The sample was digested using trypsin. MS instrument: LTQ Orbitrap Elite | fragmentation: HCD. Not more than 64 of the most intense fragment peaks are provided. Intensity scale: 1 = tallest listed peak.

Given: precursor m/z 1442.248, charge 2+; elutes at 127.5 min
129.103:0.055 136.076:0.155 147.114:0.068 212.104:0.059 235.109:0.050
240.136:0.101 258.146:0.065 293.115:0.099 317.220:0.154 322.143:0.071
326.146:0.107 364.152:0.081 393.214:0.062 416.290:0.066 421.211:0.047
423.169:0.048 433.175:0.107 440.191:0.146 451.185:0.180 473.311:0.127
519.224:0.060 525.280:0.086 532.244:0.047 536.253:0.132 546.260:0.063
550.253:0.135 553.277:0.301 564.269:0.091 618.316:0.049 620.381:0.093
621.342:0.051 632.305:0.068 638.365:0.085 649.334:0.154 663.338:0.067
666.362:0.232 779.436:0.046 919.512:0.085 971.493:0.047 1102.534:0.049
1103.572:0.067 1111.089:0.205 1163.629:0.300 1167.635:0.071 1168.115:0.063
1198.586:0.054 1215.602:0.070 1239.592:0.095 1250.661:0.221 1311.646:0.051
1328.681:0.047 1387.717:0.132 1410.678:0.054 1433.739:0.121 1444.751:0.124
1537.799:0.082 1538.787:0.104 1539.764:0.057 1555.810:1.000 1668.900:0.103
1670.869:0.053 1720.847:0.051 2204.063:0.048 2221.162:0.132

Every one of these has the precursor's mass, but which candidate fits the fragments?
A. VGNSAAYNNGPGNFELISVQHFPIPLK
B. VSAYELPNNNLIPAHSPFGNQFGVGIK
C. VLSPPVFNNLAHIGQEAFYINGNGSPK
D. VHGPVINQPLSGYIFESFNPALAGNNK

Final answer: B, VSAYELPNNNLIPAHSPFGNQFGVGIK. Matched b and y ion counts: 3 for A, 20 for B, 1 for C and 2 for D.

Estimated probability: 99%
Identified fragments: 129.10 is y1-H2O, 136.08 is imm. Y, 147.11 is y1, 212.10 is internal PN, 235.11 is internal AY, 240.14 is b3-H2O, 258.15 is b3, 293.12 is internal YE, 317.22 is y3, 322.14 is internal SAY, 326.15 is internal PNN, 364.15 is internal AYE, 393.21 is a4, 416.29 is y4, 421.21 is b4, 440.19 is internal PNNN, 451.19 is internal SAYE, 473.31 is y5, 532.24 is b5-H2O, 550.25 is b5, 553.28 is internal PNNNL, 620.38 is y6, 663.34 is b6, 666.36 is internal PNNNLI, 919.51 is y9, 1111.09 is y21++, 1163.63 is y11, 1167.64 is y22++, 1198.59 is b11-NH3, 1215.60 is b11, 1250.66 is y12, 1328.68 is b12, 1387.72 is y13, 1433.74 is precursor-NH3++, 1537.80 is y15-H2O, 1538.79 is y15-NH3, 1555.81 is y15, 1668.90 is y16, 2221.16 is y21